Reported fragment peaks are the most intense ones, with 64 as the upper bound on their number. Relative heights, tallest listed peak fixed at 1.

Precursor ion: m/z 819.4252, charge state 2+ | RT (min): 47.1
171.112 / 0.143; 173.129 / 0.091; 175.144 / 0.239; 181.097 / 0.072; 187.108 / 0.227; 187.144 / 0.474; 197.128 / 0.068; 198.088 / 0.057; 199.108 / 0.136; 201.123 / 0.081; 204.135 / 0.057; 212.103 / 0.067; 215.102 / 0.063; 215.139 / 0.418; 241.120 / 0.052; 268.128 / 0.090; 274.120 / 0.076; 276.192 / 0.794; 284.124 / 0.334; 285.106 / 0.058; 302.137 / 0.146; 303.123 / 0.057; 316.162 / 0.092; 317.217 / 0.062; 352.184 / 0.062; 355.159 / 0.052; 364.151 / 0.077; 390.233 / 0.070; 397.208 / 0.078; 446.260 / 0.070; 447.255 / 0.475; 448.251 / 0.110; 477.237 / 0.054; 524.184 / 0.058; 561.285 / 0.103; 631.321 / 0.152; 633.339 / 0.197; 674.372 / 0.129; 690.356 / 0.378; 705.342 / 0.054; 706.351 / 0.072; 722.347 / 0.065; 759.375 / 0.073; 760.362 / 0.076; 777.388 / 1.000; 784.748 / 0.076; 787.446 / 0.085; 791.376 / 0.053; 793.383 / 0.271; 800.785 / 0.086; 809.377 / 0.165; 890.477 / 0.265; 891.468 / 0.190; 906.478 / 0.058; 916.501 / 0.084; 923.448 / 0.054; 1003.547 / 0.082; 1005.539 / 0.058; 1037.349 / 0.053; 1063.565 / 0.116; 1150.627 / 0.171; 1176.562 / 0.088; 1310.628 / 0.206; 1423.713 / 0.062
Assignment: TLLC(cam)SFEILDELGK
Probability: 0.99
Chemical formula: C73H120N16O24S
Monoisotopic mass: 1636.8382 Da
Precursor mass error: -1.4 ppm
Explained intensity: 25%
Bonds covered: 10 of 13
Residues whose order the peaks leave open: T1-L2, C4-S5, G13-K14
Peak labels:
y2-NH3	187.108
a2	187.144
b2-H2O	197.128
y2	204.135
b2	215.139
y3	317.217
internal-SFE	364.151
y4	446.260
internal-SFEI	477.237
internal-C(cam)SFE	524.184
y5	561.285
y6	674.372
b6	722.347
y7	787.446
y8	916.501
y9	1063.565
y11	1310.628
y12	1423.713

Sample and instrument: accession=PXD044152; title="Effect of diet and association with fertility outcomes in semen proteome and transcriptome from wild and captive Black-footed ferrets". The biological source of the sample is Mustela nigripes. Sample details: material: semen (pooled by diet group); method: C18 nanoLC 60 min, Orbitrap Exploris 480, data-dependent acquisition. The sample was digested using trypsin.